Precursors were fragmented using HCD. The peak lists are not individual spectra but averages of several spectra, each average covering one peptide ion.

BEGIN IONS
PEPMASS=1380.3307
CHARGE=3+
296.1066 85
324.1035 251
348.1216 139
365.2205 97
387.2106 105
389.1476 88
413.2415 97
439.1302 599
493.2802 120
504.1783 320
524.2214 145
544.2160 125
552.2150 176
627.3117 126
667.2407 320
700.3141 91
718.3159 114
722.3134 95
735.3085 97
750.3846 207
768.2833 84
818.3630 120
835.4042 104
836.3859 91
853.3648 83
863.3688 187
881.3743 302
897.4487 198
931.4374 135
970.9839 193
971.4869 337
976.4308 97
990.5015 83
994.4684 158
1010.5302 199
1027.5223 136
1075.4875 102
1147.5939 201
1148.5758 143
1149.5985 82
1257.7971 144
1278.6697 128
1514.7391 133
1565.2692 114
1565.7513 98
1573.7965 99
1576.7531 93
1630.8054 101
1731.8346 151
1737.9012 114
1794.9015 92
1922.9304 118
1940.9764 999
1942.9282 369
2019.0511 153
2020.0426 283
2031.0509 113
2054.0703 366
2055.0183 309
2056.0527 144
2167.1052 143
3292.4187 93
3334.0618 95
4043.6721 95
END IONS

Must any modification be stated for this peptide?
Yes, modified as follows: carbamidomethylation on C2, deamidation on N3 and carbamidomethylation on C15.

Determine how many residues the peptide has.
35 residues long.

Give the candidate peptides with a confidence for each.
#1 YC[Carbamidomethyl]N[Deamidated]LDTLLQESDFVC[Carbamidomethyl]LILPLTDETHHLFGAEQFAK - 0.99

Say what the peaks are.
- 365.2205: y3
- 493.2802: y4
- 750.3846: y7
- 897.4487: y8
- 1010.5302: y9
- 1147.5939: y10
- 1514.7391: y13
- 1940.9764: y17
- 970.9839: y17^2
- 2054.0703: y18
- 1027.5223: y18^2
- 2167.1052: y19
- 324.1035: b2
- 439.1302: b3
- 552.2150: b4
- 667.2407: b5
- 768.2833: b6
- 881.3743: b7
- 994.4684: b8
- 1922.9304: y17-H2O
- 863.3688: b7-H2O
- 296.1066: a2
- 524.2214: a4
- 387.2106: int. C[Carbamidomethyl]LI
- 389.1476: int. C[Carbamidomethyl]N[Deamidated]L
- 504.1783: int. C[Carbamidomethyl]N[Deamidated]LD
- 971.4869: y17^2+i